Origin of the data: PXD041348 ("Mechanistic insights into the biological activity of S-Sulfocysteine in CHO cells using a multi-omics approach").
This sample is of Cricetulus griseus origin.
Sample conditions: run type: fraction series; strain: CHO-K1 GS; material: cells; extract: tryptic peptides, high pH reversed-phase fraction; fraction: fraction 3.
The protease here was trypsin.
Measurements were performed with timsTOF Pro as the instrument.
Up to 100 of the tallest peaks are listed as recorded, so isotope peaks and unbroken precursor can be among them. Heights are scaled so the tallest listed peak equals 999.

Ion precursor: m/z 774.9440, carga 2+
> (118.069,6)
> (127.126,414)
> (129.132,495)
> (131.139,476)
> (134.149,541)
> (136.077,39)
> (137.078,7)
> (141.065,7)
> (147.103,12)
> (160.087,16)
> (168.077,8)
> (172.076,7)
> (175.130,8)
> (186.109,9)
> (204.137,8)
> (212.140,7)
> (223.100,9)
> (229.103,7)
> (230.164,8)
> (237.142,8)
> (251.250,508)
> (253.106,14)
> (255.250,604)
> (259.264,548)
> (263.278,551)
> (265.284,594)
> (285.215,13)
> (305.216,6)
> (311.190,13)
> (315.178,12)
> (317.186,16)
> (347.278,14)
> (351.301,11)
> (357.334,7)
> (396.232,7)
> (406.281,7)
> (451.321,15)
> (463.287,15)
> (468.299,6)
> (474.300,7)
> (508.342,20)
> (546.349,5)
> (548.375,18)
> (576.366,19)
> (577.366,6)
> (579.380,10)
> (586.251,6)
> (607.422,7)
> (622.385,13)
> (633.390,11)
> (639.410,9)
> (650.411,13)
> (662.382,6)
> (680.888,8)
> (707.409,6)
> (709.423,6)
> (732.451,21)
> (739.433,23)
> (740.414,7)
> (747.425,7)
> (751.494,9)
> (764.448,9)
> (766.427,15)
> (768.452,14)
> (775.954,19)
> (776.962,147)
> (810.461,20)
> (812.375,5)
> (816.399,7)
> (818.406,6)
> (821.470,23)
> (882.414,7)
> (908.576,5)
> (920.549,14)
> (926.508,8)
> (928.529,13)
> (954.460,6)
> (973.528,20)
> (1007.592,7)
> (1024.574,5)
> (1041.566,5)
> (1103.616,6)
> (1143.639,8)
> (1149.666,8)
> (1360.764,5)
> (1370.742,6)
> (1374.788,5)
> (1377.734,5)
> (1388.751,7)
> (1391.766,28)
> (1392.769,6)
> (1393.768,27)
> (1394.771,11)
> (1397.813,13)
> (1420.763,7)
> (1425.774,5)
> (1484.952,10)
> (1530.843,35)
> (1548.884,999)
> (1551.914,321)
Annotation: 127.126 reporter; 129.132 reporter; 131.139 reporter; 134.149 reporter; 136.077 imm Y; 305.216 whole tag; 451.321 y1; 463.287 b2; 508.342 y2; 548.375 a3; 576.366 b3; 577.366 b3 13C; 622.385 y3; 709.423 y4; 739.433 b4; 810.461 y5; 973.528 y6; 1143.639 y8; 1548.884 precursor
Leading candidate: (tmtpro)-TGIYTSNGK(tmtpro) (highly likely)
Modified residues: a TMTpro tag on the N-terminus and a TMTpro tag on K9; Monoisotopic mass: 1547.8805 Da; Backbone bonds with an ion: 8 of 8; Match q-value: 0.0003; Source protein: 39S ribosomal protein L41, mitochondrial (Mrpl41, G3I5Y6); Protein positions: 39-47; Organism: Cricetulus griseus